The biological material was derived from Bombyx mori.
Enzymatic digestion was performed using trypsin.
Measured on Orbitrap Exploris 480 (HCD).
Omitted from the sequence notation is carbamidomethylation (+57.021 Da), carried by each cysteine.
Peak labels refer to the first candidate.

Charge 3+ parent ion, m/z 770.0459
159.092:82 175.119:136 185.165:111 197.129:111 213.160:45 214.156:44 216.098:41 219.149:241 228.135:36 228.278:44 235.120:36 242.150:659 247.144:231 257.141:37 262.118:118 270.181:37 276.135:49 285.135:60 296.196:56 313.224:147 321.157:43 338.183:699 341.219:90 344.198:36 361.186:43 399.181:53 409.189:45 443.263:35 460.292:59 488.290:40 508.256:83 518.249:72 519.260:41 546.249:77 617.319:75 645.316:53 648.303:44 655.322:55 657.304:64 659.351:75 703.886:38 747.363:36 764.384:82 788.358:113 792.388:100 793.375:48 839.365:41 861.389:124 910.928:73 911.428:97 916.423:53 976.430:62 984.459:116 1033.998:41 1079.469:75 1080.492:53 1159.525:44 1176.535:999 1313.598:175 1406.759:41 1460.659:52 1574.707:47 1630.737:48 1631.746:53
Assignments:
175.119  y1
185.165  internal LV-CO
213.160  internal LV
214.156  a3
216.098  internal QS
219.149  internal VF-CO
235.120  internal HP
242.150  b3
247.144  internal VF
257.141  internal FH-CO
262.118  internal FN
270.181  internal GLV
285.135  internal FH
313.224  a4
321.157  y2-NH3
338.183  y2
341.219  b4
361.186  internal VFN
399.181  internal NFH
409.189  internal FNF
460.292  a5
488.290  b5
508.256  internal FVFN
546.249  internal FNFH
648.303  y10-H2O^2
657.304  y10^2
788.358  y6
861.389  y13^2
910.928  y14^2
911.428  y14^2 iso1
916.423  y7
984.459  y15^2
1033.998  y16^2
1176.535  y9
1313.598  y10
1460.659  y11
1574.707  y12
Possible peptides:
1. AGLVFVFNFHPYQSFTDYR - 99%
Chemical formula: C112H150N26O28 | Mass error: +2.0 ppm | Matched intensity: 77% | Bonds covered: 12 of 18 | Protein: 1,4-alpha-glucan branching enzyme (A0A8R2GAR6) | Residues: 604-622 | Organism: Bombyx mori | Order not fixed by the main ion series: A1-L3, P11-Y12, S14-D17